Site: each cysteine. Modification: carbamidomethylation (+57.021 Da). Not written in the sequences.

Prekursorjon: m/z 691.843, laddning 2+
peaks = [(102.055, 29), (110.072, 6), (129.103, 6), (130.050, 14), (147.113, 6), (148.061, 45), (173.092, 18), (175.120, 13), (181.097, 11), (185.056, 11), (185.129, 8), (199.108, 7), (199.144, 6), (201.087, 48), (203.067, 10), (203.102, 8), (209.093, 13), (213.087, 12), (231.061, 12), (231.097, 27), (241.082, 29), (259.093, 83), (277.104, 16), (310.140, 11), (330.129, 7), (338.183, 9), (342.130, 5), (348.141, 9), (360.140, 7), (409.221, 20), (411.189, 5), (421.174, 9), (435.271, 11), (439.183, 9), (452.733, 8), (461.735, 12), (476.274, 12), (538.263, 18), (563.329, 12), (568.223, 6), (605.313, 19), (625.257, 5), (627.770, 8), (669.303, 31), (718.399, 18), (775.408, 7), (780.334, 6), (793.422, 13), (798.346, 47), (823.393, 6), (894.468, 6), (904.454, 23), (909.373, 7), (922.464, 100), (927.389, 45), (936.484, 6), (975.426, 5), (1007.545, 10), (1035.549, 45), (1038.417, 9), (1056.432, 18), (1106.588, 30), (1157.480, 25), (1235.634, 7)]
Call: VVVHQETEIAEE
Estimated confidence: 0.99
Modified residues: none
Molecular formula: C59H95N15O23
Share of listed intensity explained: 56%
Bond coverage: 8 of 11
Source protein: Protein 4.1 (EPB41, A0A8V0Z185)
Residues: 991-1002
Precursor neutral mass: 1381.671 Da
Residues whose order the peaks leave open: V3-H4, E6-T7
Peak identities: Imm-E (102.055) | Imm-H (110.072) | y1-H2O (130.050) | y1 (148.061) | int(AE-CO) (173.092) | int(IA) (185.129) | b2 (199.144) | int(AE) (201.087) | int(ET-CO) (203.102) | int(ET-H2O) (213.087) | int(ET) (231.097) | y2-H2O (259.093) | y2 (277.104) | y3-H2O (330.129) | int(ETE-H2O) (342.130) | y3 (348.141) | int(ETE) (360.140) | b4 (435.271) | b8-H2O^2 (452.733) | b8^2 (461.735) | b5 (563.329) | b7-H2O (775.408) | b7 (793.422) | a8 (894.468) | b8-H2O (904.454) | b8 (922.464) | b9 (1035.549) | b10 (1106.588) | b11 (1235.634)

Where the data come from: The sample: organism: Gallus gallus; fraction: high-pH fraction 7. The protease here was trypsin. Spectra were recorded on Q Exactive using HCD fragmentation.